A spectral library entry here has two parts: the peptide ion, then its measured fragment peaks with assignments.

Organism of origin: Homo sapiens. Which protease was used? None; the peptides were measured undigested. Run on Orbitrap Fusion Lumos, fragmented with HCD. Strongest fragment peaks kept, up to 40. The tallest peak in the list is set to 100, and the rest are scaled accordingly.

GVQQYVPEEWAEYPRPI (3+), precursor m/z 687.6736
110.0714 : 35
115.0866 : 13
120.0808 : 88
129.1023 : 89 (a2)
130.0652 : 29
136.0757 : 100 (Imm-Y)
157.0971 : 15 (b2)
159.0917 : 71 (Imm-W)
169.1333 : 12
178.2570 : 42
178.2668 : 12
183.1491 : 12
199.1080 : 13 (int(PE-CO))
201.1233 : 13
212.1033 : 15
215.1390 : 14
226.1184 : 13
227.1027 : 23 (int(PE))
240.0980 : 14
257.1251 : 13 (int(QQ))
356.1449 : 24 (int(PEE))
482.3083 : 68 (y4)
542.2245 : 12 (int(PEEW))
576.2772 : 17 (b5)
645.3735 : 44 (y5)
671.3297 : 11
675.3483 : 21 (b6)
682.0980 : 16
693.8368 : 13 (y11(2+))
694.3304 : 15
728.8651 : 11
742.3026 : 11 (int(PEEWAE))
767.3832 : 12
774.4153 : 67 (y6)
820.4266 : 14
845.4517 : 53 (y7)
852.3766 : 12
923.4202 : 12
1031.5331 : 21 (y8)
1160.5804 : 11 (y9)
Conf.: 99%

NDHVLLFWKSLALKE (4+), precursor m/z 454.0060
110.0714 : 9 (Imm-H)
120.0808 : 49 (Imm-F)
123.1169 : 10
129.1023 : 87
151.0833 : 11
159.0917 : 19 (Imm-W)
175.0867 : 12
184.0733 : 28 (b3(2+))
202.1075 : 15
242.1863 : 8
272.1601 : 11 (int(SLA))
276.1546 : 28 (y2)
284.6832 : 8
298.1549 : 7
306.1595 : 11
308.0993 : 7
317.7025 : 10
333.0822 : 9
334.1534 : 8
360.2284 : 19
367.1357 : 25 (b3)
389.2395 : 9 (y3)
393.1629 : 43
402.7543 : 28
407.1670 : 15
432.1510 : 10
445.2808 : 100
460.2752 : 10 (y4)
466.2042 : 29 (b4)
487.7877 : 15 (y8(2+))
513.3398 : 9
516.1622 : 26
520.2515 : 12
540.1547 : 8
545.2341 : 10
561.3215 : 24 (y9(2+))
579.2885 : 28 (b5)
660.3936 : 22 (y6)
788.4879 : 20 (y7)
846.4865 : 9
Conf.: 99%

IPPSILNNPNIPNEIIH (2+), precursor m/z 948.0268
110.0714 : 34 (Imm-H)
120.0808 : 31
126.0550 : 13
129.1023 : 30
136.0757 : 37
138.0550 : 11
156.0768 : 94 (y1)
178.2612 : 44
183.1492 : 40 (a2)
211.1441 : 31 (b2)
212.1030 : 24 (int(NP))
269.1606 : 46 (y2)
282.1443 : 16 (int(PPS))
341.1452 : 57 (int(PNE))
367.2336 : 11 (a4)
377.2184 : 13 (b4-H2O)
395.2283 : 29 (b4)
454.2293 : 40 (int(IPNE))
480.3170 : 10 (a5)
508.3134 : 35 (b5)
567.3147 : 23 (int(PNEII))
621.3968 : 12 (b6)
622.3578 : 15 (int(PPSILN))
719.3731 : 10
722.3837 : 100 (y6)
736.3992 : 21
778.4132 : 10
835.4727 : 10 (y7)
849.4856 : 16 (b8)
882.9781 : 11
891.4825 : 85 (y16(2+))
963.5261 : 15
1043.5543 : 17 (b10-NH3)
1046.5634 : 63 (y9)
1060.5815 : 53 (b10)
1160.6055 : 14 (y10)
1173.6644 : 28 (b11)
1274.6531 : 15 (y11)
1387.7344 : 20 (y12)
1684.9017 : 31 (y15)
Conf.: 99%

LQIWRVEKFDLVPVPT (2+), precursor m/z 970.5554
120.0808 : 3 (Imm-F)
129.1024 : 4
131.1179 : 3
136.0757 : 4
169.1336 : 9 (int(VP-CO))
197.1285 : 6 (int(VP))
199.1078 : 3 (y2-H2O)
217.1183 : 100 (y2)
225.1232 : 3 (b2-NH3)
242.1498 : 15 (b2)
355.2344 : 3 (b3)
413.2395 : 9 (y4)
658.3618 : 7 (b10(2+))
685.3851 : 5
697.4152 : 3 (b5)
700.9067 : 4
706.8890 : 8
741.9288 : 7
749.4332 : 4
750.4407 : 9
756.4229 : 9
763.4305 : 5
791.4631 : 3
791.9631 : 3
796.4820 : 3 (b6)
798.9673 : 11
812.9653 : 10 (b13(2+))
848.5025 : 7
862.4992 : 5 (b14(2+))
925.5264 : 12 (b7)
1053.6213 : 4 (b8)
1074.5778 : 3
1173.6434 : 5
1286.7275 : 6
1315.7175 : 14 (b10)
1428.8013 : 8 (b11)
1499.8750 : 20 (a12)
1527.8702 : 31 (b12)
1695.9969 : 6 (a14)
1723.9923 : 6 (b14)
Conf.: 99%